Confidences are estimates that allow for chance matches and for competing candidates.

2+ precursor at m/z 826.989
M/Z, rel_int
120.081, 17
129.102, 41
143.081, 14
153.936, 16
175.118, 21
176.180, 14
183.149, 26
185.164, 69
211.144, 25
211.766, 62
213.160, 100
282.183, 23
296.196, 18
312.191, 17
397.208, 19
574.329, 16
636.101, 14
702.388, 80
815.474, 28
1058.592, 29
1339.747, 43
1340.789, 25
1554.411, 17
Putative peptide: VLTPLADKLGAALGASR
ID confidence: highly likely
Mods: none | Chemical formula: C73H129N21O22 | Share of listed intensity explained: 66% | Backbone bonds with an ion: 6 of 16 | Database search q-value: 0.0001 | Protein match: Electron transfer flavoprotein subunit alpha (fixB, Q0KDF9) | Residues: 213-229 | Species: Cupriavidus necator | Precursor neutral mass: 1651.963 Da
Fragment ions:
143.081: internal-AA
175.118: y_1
183.149: internal-PL-CO
185.164: a_2
211.144: internal-PL
213.160: b_2
282.183: internal-PLA
296.196: b_3-H2O
312.191: internal-LTP
397.208: internal-PLAD
574.329: y_6
702.388: y_8
815.474: y_9
1058.592: y_11

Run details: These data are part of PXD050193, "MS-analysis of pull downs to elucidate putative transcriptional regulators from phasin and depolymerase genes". The biological source of the sample is Cupriavidus necator H16. Conditions of this sample: strain: Re2058/pCB113 (derived from H16); material: promoter pull-down eluate from crude protein extract; medium: mineral salts medium with canola oil and urea; treatment: promoter DNA pull-down. Cleaved with trypsin. The spectra were recorded on Q Exactive HF. Note that fragments of known charge are reported as if singly charged.